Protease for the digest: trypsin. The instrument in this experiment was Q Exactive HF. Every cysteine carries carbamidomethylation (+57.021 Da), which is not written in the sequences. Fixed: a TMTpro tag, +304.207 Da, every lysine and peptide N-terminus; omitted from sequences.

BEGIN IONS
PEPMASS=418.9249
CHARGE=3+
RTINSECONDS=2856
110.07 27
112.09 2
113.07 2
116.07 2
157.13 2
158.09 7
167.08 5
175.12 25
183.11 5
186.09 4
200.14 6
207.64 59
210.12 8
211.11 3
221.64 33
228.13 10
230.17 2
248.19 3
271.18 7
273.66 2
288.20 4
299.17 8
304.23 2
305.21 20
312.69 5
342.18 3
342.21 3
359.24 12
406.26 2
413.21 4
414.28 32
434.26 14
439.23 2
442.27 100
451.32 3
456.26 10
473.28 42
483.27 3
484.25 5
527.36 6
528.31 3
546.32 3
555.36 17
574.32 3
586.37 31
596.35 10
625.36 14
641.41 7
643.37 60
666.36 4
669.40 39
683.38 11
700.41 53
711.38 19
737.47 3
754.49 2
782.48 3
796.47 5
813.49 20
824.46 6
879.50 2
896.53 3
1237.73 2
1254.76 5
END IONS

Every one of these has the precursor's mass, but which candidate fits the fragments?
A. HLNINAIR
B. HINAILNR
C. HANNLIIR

HLNINAIR, candidate A. Ion matches (b and y): 13 for A, 8 for B and 5 for C.

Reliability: high, 99%
Fragment ions: immonium H at 110.07 | immonium R-17 at 112.09 | y1-17 at 158.09 | y1 at 175.12 | int NA at 186.09 | int LN-28 at 200.14 | b1(2+) at 221.64 | int LN at 228.13 | y2-17 at 271.18 | y2 at 288.20 | int INA at 299.17 | intact tag at 305.21 | int NIN at 342.18 | y3-17 at 342.21 | y3 at 359.24 | int NINA at 413.21 | a1 at 414.28 | b1 at 442.27 | y4-17 at 456.26 | y4 at 473.28 | a2 at 527.36 | b2 at 555.36 | y5 at 586.37 | a3 at 641.41 | b3 at 669.40 | y6-17 at 683.38 | y6 at 700.41 | a4 at 754.49 | b4 at 782.48 | y7-17 at 796.47 | y7 at 813.49 | b5-17 at 879.50 | b5 at 896.53 | precursor at 1254.76